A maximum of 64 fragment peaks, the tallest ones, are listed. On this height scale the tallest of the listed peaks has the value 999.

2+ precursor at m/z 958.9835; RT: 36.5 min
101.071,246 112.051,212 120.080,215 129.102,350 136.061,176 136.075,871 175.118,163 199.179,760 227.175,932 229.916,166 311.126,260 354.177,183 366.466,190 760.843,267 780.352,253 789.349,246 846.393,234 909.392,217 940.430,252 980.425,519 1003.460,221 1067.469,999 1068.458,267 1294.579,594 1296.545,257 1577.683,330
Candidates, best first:
#1 LLIGPEGGLSAEEIDM[Oxidation]TR: 0.99
Modified residues: oxidation on M16; Calculated mass: 1915.9561 Da; Precursor mass error: -1.9 ppm; Explained intensity: 59%; Species: Vibrio cholerae
Peaks accounted for: 1067.469 (y9), 227.175 (b2), 199.179 (a2), 1294.579 (y12), 980.425 (y8), 1577.683 (y15), 760.843 (y14++), 780.352 (y6), 789.349 (y15++), 1003.460 (y9-CH4SO), 909.392 (y7), 175.118 (y1)

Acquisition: Derived from Vibrio cholerae O1 biovar El Tor str. N16961. Conditions of this sample: material: cell lysate immunoprecipitate; genotype: wild type with SPA-tagged vcdP over-expression plasmid; treatment: anti-FLAG pull-down; medium: LB; time: mid-log phase. Proteins were proteolysed with trypsin. Note that the data were acquired on Q Exactive Plus with HCD fragmentation.